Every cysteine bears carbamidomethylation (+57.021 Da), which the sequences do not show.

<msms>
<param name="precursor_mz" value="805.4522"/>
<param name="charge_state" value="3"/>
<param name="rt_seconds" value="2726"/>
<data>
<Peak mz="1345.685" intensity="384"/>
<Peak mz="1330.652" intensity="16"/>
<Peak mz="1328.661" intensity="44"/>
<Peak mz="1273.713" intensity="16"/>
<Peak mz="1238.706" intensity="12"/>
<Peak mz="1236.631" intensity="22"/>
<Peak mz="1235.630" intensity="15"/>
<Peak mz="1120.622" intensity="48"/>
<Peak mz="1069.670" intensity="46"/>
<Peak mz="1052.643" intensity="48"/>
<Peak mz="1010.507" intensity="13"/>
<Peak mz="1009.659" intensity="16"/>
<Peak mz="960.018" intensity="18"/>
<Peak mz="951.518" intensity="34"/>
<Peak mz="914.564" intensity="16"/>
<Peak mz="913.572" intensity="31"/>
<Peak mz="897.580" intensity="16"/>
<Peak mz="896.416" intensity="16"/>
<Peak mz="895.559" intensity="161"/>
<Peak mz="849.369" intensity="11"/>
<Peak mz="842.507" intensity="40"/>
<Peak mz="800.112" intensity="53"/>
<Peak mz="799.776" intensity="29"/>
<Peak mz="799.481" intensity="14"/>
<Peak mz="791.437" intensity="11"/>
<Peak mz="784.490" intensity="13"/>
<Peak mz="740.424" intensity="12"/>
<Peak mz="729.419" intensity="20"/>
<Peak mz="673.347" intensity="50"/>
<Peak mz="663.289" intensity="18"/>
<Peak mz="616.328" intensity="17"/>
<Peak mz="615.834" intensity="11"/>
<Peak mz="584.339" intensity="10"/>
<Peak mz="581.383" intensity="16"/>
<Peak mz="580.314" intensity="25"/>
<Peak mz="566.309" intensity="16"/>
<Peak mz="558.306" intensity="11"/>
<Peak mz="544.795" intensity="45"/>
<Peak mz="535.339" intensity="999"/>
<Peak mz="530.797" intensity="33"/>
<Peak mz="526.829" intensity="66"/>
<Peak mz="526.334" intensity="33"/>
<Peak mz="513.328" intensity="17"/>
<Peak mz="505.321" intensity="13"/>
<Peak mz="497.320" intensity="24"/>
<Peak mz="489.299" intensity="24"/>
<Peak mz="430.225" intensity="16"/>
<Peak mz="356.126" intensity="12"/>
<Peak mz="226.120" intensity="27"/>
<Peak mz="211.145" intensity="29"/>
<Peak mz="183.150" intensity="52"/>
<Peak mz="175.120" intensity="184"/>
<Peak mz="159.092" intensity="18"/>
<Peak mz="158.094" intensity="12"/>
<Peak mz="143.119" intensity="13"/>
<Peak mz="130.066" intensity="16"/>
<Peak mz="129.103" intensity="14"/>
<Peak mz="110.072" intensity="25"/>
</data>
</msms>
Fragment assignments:
175.120 → y1
489.299 → y3
1069.670 → y8
535.339 → y8++
497.320 → b5
740.424 → b7
951.518 → b9
544.795 → b10++
580.314 → b11++
615.834 → b12++
1345.685 → b13
673.347 → b13++
1120.622 → b20++
158.094 → y1-NH3
729.419 → y5-NH3
842.507 → y6-NH3
1052.643 → y8-NH3
526.334 → y8-H2O++
526.829 → y8-NH3++
584.339 → y9-NH3++
1238.706 → y10-NH3
1328.661 → b13-NH3
143.119 → a2
799.776 → p-NH3+++
183.150 → int(PI-CO)
211.145 → int(PI)
581.383 → int(PIITR)
110.072 → imm. H
159.092 → imm. W
800.112 → p-NH3+++ 13C
What it could be:
  GLLGRWGPNHAADPIITRWKR (90%)
PTMs: none
Theoretical neutral mass: 2413.3243 Da
Cleavages seen: 9 of 20
From protein: ADP-ribose pyrophosphatase, mitochondrial (NUDT9, Q9BW91)
Residues: 160-180
Precursor neutral mass: 2413.335 Da

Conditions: The biological source of the sample is Homo sapiens. The proteins were cleaved with trypsin. Fragmentation: HCD.